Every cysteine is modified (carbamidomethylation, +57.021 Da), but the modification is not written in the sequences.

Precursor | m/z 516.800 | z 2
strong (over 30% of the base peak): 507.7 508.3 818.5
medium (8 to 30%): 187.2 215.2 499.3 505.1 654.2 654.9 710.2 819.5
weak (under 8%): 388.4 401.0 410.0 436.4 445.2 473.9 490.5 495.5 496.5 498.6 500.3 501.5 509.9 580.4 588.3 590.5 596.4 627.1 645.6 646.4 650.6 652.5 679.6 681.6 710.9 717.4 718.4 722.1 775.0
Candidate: TLTESLIQK
Probability: 0.99
Modifications: none; Elemental formula: C45H81N11O16; Theoretical neutral mass: 1031.5863 Da; Matched intensity: 48%; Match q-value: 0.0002; Measured neutral mass: 1031.585 Da
Peak labels: 187.2 [a2], 215.2 [b2], 388.4 [y3], 445.2 [b4], 507.7 [precursor-H2O 2+], 588.3 [y5], 717.4 [y6], 818.5 [y7], 819.5 [y7 iso1]

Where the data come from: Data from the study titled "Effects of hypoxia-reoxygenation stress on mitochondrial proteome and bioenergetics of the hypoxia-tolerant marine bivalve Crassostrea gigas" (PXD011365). The biological source of the sample is Magallana gigas. Sample details: material: gill mitochondria; extract: phosphoprotein-enriched mitochondrial proteins. The digestion used trypsin. MS2 resolution: low (0.5 m/z tolerance).